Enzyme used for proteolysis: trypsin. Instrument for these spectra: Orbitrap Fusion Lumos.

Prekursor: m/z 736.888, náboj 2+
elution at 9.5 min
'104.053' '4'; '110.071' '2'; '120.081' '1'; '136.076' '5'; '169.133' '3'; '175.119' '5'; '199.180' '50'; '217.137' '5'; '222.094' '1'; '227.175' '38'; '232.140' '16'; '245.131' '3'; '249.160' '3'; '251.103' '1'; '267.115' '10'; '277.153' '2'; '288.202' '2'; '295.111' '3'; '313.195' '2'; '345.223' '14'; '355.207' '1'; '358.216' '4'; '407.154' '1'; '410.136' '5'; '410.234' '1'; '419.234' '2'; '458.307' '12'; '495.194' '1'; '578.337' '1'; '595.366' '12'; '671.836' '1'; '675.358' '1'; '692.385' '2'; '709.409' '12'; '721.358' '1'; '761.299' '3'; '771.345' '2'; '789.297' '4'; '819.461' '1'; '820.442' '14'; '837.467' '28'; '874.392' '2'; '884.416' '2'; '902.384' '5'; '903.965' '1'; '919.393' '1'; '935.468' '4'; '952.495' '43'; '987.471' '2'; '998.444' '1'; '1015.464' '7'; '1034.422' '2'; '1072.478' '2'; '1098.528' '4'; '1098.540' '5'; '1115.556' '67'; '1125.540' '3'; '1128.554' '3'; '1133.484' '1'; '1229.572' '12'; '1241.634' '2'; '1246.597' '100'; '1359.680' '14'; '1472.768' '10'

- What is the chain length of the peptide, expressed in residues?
  It contains 12 residues.

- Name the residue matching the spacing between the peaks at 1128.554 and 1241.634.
  The interval measures 113.080 and matches leucine or isoleucine (L/I), residue mass 113.084.

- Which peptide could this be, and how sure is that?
  IIMYDQNHLLGR
Probability correct: 0.99
Alternatives: none in contention

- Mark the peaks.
  175.119 y1
232.140 y2
345.223 y3
458.307 y4
595.366 y5
709.409 y6
355.207 y6++
837.467 y7
419.234 y7++
952.495 y8
1115.556 y9
1246.597 y10
1359.680 y11
227.175 b2
358.216 b3
1015.464 b8
1128.554 b9
1241.634 b10
578.337 y5-NH3
692.385 y6-NH3
820.442 y7-NH3
935.468 y8-NH3
1098.528 y9-NH3
1229.572 y10-NH3
671.836 y11-NH3++
998.444 b8-NH3
199.180 a2
987.471 a8
1472.768 p
217.137 internal-IM-CO
245.131 internal-IM
267.115 internal-MY-CO
295.111 internal-MY
407.154 internal-YDQ
410.136 internal-MYD
495.194 internal-DQNH
104.053 imm. M
110.071 imm. H
136.076 imm. Y